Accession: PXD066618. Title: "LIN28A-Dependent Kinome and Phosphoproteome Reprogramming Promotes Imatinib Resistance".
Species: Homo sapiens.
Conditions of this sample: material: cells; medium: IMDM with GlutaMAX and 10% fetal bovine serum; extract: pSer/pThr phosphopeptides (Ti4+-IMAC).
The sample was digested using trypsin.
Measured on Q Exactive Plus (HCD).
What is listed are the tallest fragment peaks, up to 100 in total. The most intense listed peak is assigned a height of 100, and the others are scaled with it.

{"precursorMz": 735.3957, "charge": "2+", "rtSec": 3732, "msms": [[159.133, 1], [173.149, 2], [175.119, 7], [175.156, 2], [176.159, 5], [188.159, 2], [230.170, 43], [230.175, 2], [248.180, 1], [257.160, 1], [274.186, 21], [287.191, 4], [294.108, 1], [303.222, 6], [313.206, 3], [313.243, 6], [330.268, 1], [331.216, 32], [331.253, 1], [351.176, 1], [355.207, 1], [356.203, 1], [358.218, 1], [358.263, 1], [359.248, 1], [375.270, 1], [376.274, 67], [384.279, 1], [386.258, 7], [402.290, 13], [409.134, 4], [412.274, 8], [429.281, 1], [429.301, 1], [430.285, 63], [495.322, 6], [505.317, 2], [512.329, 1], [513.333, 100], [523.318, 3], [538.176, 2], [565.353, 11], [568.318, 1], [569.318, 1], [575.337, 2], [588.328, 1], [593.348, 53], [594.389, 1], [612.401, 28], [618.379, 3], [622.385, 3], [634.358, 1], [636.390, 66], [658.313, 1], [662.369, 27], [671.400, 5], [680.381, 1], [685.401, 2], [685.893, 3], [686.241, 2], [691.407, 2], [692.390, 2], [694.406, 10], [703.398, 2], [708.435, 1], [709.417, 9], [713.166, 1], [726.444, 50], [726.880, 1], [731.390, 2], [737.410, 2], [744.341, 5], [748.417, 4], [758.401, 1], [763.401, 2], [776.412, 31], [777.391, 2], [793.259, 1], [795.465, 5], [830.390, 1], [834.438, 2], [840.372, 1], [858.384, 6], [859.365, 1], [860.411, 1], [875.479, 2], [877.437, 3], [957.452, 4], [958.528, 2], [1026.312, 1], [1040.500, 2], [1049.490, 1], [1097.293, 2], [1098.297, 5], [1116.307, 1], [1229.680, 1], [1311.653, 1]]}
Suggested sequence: [+229.1629]-TVYC[+47.9847]NVHK[+229.1629], high
Calculated mass: 1468.7750 Da
Precursor error: +1.3 ppm
Bonds covered: 7 of 7
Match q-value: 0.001
Protein's organism: Homo sapiens
Residues whose order the peaks leave open: none
Fragment matches:
376.274 → y1
513.333 → y2
612.401 → y3
726.444 → y4
877.437 → y5
1040.500 → y6
331.216 → b1
430.285 → b2
593.348 → b3
744.341 → b4
858.384 → b5
957.452 → b6
358.263 → y1-H2O
359.248 → y1-NH3
495.322 → y2-H2O
594.389 → y3-H2O
708.435 → y4-H2O
709.417 → y4-NH3
860.411 → y5-NH3
412.274 → b2-H2O
575.337 → b3-H2O
840.372 → b5-H2O
303.222 → a1
402.290 → a2
565.353 → a3
830.390 → a5
726.880 → p-NH3(2+)
351.176 → NVH internal
230.170 → tag ion